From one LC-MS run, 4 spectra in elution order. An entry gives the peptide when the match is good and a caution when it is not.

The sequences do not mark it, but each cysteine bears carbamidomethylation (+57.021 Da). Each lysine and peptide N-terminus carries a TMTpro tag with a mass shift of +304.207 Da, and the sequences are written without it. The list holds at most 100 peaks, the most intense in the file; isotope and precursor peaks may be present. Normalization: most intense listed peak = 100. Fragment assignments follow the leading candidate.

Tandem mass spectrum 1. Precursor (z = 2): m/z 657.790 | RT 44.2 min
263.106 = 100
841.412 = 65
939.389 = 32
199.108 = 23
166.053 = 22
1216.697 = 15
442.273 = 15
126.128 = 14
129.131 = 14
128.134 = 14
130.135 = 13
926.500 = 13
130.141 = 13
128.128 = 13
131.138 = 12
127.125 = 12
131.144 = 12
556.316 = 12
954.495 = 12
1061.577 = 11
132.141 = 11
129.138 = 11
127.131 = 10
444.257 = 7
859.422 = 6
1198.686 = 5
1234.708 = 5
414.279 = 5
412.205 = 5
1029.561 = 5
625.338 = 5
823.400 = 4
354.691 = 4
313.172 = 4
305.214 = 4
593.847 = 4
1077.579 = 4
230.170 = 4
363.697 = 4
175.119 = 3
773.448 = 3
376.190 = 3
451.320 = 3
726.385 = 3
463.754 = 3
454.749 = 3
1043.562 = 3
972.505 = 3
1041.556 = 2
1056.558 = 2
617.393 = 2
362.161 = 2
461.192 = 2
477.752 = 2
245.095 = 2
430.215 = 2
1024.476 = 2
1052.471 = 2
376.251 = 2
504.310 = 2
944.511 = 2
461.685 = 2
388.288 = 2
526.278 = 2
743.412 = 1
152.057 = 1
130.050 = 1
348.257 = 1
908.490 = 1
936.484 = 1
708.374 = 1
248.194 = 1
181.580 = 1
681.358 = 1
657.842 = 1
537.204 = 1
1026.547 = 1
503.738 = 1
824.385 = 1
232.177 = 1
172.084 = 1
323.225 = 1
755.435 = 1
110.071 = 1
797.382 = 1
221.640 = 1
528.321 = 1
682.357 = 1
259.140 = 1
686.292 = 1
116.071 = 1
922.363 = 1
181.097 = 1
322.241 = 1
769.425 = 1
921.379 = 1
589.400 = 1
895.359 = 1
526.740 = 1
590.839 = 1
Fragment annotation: y1 +M[Oxidation] = 166.053 | y2 +P = 263.106 | y3 +L = 376.190 | b1 +H = 442.273 | b2 +N = 556.316 | b5 +S[Phospho]TD = 939.389 | b6 +L = 1052.471 | b6^2 = 526.740 | y2-64 = 199.108 | y2-18 = 245.095 | b3-98 = 625.338 | b4-98 = 726.385 | b4-98^2 = 363.697 | b5-98 = 841.412 | b5-18 = 921.379 | b5-17 = 922.363 | b5-18^2 = 461.192 | b5-17^2 = 461.685 | b6-98 = 954.495 | b6-98^2 = 477.752 | b7-98^2 = 526.278 | a1 = 414.279 | a2 = 528.321 | a6 = 1024.476 | imm. H = 110.071 | intact tag = 305.214 | tag reporter = 126.128 | tag reporter = 127.125 | tag reporter = 127.131 | tag reporter = 128.128 | tag reporter = 128.134 | tag reporter = 129.131 | tag reporter = 129.138 | tag reporter = 130.135 | tag reporter = 130.141 | tag reporter = 131.138 | tag reporter = 131.144 | tag reporter = 132.141
Candidate sequences:
1) HNS[Phospho]TDLPM[Oxidation] (high, 98%)
Cleavages seen: 5 of 7; Species: Mus musculus; Neutral mass: 1313.565 Da; Residues the ladder does not order: S3-D5

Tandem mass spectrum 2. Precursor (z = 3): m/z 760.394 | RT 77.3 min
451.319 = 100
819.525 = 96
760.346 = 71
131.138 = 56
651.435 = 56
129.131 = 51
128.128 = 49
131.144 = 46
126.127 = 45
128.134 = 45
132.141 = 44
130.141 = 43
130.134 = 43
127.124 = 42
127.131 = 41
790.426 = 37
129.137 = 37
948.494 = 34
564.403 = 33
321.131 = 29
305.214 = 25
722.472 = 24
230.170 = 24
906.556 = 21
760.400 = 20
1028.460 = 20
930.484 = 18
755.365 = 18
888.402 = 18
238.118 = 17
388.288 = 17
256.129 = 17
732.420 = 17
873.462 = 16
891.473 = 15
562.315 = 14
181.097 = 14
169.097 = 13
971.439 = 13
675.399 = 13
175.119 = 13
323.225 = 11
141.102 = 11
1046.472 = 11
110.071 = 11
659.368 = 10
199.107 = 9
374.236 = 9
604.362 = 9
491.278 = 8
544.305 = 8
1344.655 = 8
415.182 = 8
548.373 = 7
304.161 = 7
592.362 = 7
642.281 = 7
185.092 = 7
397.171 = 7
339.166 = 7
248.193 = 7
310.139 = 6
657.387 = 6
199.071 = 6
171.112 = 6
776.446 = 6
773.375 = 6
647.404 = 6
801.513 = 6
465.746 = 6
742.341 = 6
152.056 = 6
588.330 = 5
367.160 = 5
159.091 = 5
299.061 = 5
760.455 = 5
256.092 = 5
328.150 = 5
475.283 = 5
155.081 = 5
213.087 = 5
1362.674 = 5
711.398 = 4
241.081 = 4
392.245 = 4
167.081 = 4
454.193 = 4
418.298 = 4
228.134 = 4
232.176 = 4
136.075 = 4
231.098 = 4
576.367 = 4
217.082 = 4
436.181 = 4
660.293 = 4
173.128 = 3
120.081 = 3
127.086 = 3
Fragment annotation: y1 +K = 451.319 | y2 +L = 564.403 | y3 +S = 651.435 | y4 +A = 722.472 | y5 +P = 819.525 | y6 +S = 906.556 | b1 +S = 392.245 | b3 +T[Phospho]S = 660.293 | b4 +I = 773.375 | b5 +D = 888.402 | b7 +TG = 1046.472 | y5-18 = 801.513 | b2-98 = 475.283 | b3-98 = 562.315 | b3-18 = 642.281 | b4-98 = 675.399 | b4-18 = 755.365 | b5-98 = 790.426 | b6-98 = 891.473 | b6-18 = 971.439 | b7-98 = 948.494 | b7-18 = 1028.460 | b11-98 = 1362.674 | GP-28 internal = 127.086 | PA-28 internal = 141.102 | GP internal = 155.081 | SP-18 internal = 167.081 | PA internal = 169.097 | PT-28 internal = 171.112 | PT-18 internal = 181.097 | SP internal = 185.092 | DT-18 internal = 199.071 | PT internal = 199.107 | TE-18 internal = 213.087 | DT internal = 217.082 | TE internal = 231.098 | TGP-18 internal = 238.118 | TGP internal = 256.129 | PTE-18 internal = 310.139 | PTE internal = 328.150 | PTES internal = 415.182 | intact tag = 305.214 | tag reporter = 126.127 | tag reporter = 127.124 | tag reporter = 127.131 | tag reporter = 128.128 | tag reporter = 128.134 | tag reporter = 129.131 | tag reporter = 129.137 | tag reporter = 130.134 | tag reporter = 130.141 | tag reporter = 131.138 | tag reporter = 131.144 | tag reporter = 132.141
Candidate sequences:
1) ST[Phospho]SIDTGPTESPASLK (medium, 75%)
2) S[Phospho]TSIDTGPTESPASLK (very low, 15%)
3) STS[Phospho]IDTGPTESPASLK (very low, 5%)
Too few site-determining ions to place the modification firmly.
Species: Mus musculus; Neutral mass: 2278.160 Da

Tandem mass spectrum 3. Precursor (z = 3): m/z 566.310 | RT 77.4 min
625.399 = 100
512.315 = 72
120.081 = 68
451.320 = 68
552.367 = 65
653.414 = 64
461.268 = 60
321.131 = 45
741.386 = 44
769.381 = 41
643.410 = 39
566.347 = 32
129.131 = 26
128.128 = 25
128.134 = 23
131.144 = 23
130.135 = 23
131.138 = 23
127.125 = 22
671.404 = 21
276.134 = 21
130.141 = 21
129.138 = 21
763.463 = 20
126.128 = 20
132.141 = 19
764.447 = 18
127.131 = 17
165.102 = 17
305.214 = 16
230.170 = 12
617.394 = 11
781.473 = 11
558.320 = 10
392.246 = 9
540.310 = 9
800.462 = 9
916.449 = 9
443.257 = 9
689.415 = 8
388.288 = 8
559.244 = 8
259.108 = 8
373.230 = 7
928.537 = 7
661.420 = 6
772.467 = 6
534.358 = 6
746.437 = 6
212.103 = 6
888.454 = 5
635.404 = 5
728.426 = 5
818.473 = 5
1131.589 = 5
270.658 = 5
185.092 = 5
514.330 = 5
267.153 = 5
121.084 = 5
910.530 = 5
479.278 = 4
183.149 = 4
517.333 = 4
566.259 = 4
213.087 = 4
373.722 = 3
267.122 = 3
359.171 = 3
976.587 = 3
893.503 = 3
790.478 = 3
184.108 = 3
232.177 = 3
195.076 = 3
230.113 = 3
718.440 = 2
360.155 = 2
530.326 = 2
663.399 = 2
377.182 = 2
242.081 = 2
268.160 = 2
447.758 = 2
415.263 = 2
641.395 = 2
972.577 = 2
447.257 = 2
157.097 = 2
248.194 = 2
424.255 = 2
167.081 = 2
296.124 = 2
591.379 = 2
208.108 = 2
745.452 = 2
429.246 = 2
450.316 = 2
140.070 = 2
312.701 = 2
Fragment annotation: y1 +K = 451.320 | y2 +T = 552.367 | y3 +T = 653.414 | y4 +Q = 781.473 | y5 +F = 928.537 | b1 +S = 392.246 | b2 +S[Phospho] = 559.244 | b4 +PI = 769.381 | b5 +F = 916.449 | y2-18 = 534.358 | y3-18 = 635.404 | y4-18 = 763.463 | y4-17 = 764.447 | y5-18 = 910.530 | y6-18^2 = 512.315 | b2-98 = 461.268 | b3-98 = 558.320 | b4-98 = 671.404 | b5-98 = 818.473 | a4 = 741.386 | a5 = 888.454 | QT-18 internal = 212.103 | QT internal = 230.113 | FQ internal = 276.134 | FQT-18 internal = 359.171 | FQT internal = 377.182 | imm. F = 120.081 | intact tag = 305.214 | tag reporter = 126.128 | tag reporter = 127.125 | tag reporter = 127.131 | tag reporter = 128.128 | tag reporter = 128.134 | tag reporter = 129.131 | tag reporter = 129.138 | tag reporter = 130.135 | tag reporter = 130.141 | tag reporter = 131.138 | tag reporter = 131.144 | tag reporter = 132.141 | imm. F iso1 = 121.084
Candidate sequences:
1) SS[Phospho]PIFQTTK (high, 99%)
Cleavages seen: 7 of 8; Species: Mus musculus; Neutral mass: 1695.908 Da; Residues the ladder does not order: P3-I4

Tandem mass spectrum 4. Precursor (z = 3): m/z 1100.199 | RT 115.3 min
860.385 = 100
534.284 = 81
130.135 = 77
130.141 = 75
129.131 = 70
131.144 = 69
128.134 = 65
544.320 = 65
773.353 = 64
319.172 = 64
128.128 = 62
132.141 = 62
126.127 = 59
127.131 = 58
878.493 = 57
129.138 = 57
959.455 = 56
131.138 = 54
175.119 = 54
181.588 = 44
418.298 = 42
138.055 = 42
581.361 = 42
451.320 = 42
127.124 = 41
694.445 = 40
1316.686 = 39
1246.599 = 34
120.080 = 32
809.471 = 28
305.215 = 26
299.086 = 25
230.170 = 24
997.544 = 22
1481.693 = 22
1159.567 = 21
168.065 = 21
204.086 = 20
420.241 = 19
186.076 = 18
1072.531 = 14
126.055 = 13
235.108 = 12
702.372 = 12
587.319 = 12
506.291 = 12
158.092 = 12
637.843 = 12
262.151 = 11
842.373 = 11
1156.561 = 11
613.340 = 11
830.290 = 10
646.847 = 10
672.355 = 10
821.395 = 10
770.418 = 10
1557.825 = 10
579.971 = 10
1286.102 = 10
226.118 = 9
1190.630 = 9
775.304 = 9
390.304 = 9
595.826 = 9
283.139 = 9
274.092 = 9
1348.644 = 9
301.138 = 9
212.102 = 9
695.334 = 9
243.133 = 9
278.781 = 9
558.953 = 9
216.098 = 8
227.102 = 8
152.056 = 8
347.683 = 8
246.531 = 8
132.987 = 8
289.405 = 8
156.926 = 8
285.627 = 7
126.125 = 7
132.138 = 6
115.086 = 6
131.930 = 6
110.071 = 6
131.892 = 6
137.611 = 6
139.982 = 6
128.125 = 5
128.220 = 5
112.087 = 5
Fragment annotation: y1 +R = 175.119 | y2 +S = 262.151 | y3 +G = 319.172 | y8 = 773.353 | y9 +S = 860.385 | y10 +V = 959.455 | y11 +L = 1072.531 | y12 +S = 1159.567 | y13 +S = 1246.599 | b1 +I = 418.298 | b2 +Y = 581.361 | b3 +I = 694.445 | b4 +D = 809.471 | y1-17 = 158.092 | y9-18 = 842.373 | b5-98 = 878.493 | b7-18 = 1156.561 | b8-98 = 1190.630 | a1 = 390.304 | TN internal = 216.098 | PQ internal = 226.118 | SF internal = 235.108 | PQG internal = 283.139 | imm. R-17 = 112.087 | imm. F = 120.080 | intact tag = 305.215 | tag reporter = 126.125 | tag reporter = 126.127 | tag reporter = 127.124 | tag reporter = 127.131 | tag reporter = 128.125 | tag reporter = 128.128 | tag reporter = 128.134 | tag reporter = 129.131 | tag reporter = 129.138 | tag reporter = 130.135 | tag reporter = 130.141 | tag reporter = 131.138 | tag reporter = 131.144 | tag reporter = 132.138 | tag reporter = 132.141
Candidate sequences:
1) IYIDS[Phospho]PTNTSISAASFSSLVSPQGGDGSR (high, 98%)
Cleavages seen: 13 of 28; Species: Mus musculus; Neutral mass: 3297.575 Da; Residues the ladder does not order: S5-F16, P22-D26

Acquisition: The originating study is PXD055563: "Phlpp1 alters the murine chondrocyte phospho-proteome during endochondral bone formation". The analysed material came from Mus musculus. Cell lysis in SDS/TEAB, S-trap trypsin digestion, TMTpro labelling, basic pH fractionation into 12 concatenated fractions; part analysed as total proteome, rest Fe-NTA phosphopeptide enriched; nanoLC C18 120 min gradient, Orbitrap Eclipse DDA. Sample details: material: chondrocytes; extract: phosphopeptide enriched (Fe-NTA); fraction: 04. Digestion: trypsin.